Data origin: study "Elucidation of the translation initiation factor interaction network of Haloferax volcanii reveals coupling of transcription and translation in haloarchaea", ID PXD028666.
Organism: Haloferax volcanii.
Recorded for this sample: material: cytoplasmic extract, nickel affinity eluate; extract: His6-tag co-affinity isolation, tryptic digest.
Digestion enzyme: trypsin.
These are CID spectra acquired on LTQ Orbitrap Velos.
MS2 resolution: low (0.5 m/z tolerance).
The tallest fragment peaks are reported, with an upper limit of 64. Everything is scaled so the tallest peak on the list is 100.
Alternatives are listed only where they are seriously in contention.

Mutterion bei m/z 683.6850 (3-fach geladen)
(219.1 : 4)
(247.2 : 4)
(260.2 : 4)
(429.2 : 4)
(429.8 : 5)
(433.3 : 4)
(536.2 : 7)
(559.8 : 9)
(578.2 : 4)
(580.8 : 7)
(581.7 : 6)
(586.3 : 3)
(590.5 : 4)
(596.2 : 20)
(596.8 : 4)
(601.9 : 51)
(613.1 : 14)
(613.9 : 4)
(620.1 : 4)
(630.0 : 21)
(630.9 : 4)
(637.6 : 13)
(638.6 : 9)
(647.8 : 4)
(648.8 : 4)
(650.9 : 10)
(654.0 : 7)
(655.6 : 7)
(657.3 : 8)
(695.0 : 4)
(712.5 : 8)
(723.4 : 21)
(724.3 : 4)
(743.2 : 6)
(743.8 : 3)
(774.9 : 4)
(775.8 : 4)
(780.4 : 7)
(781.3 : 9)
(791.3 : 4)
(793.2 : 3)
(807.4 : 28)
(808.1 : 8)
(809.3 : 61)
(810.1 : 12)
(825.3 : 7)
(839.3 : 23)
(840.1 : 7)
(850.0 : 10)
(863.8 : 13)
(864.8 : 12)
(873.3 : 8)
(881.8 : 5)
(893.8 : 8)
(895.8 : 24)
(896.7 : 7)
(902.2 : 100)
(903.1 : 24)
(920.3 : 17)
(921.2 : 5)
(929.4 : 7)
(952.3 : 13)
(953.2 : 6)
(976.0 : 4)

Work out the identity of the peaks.
809.3 [y13++]; 807.4 [y7-H2O]; 895.8 [b14++]; 839.3 [b13++]; 613.1 [b9++]; 952.3 [b15++]; 559.8 [b13+++]; 873.3 [y14++]; 712.5 [y6]; 774.9 [b12++]; 260.2 [y2]

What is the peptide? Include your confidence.
M(ox)REERFTEELPNQILK [99%]